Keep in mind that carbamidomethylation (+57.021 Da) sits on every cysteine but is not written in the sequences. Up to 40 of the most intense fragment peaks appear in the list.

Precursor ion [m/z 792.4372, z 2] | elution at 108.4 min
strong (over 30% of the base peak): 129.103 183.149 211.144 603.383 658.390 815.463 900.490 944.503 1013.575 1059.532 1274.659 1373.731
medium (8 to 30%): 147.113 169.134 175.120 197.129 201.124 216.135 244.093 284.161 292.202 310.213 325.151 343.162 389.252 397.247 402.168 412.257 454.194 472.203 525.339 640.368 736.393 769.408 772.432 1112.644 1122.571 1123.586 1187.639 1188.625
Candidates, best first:
1. LPVSKDEPDTLTLR - very strong, 99%
Elemental formula: C69H118N18O24
Explained intensity: 67%
Source protein: Helicase SRCAP (SRCAP, Q6ZRS2)
Position in protein: 1841-1854
Measured neutral mass: 1582.860 Da
Fragment assignments: 175.120 y(1); 389.252 y(3); 603.383 y(5); 815.463 y(7); 944.503 y(8); 1059.532 y(9); 1187.639 y(10); 1274.659 y(11); 1373.731 y(12); 211.144 b(2); 310.213 b(3); 397.247 b(4); 525.339 b(5); 640.368 b(6); 769.408 b(7); 292.202 b(3)-H2O; 183.149 a(2); 169.134 int(PV-CO); 197.129 int(PV); 216.135 int(SK); 284.161 int(PVS); 412.257 int(PVSK)

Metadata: Sample organism: Homo sapiens. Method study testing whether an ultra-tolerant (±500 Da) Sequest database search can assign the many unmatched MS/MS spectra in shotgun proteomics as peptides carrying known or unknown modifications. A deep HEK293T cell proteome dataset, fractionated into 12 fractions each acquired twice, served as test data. Conditions of this sample: strain: HEK293T; material: cells; method: Q Exactive, data-dependent MS/MS. The digest was prepared with trypsin. The fragments were produced by HCD.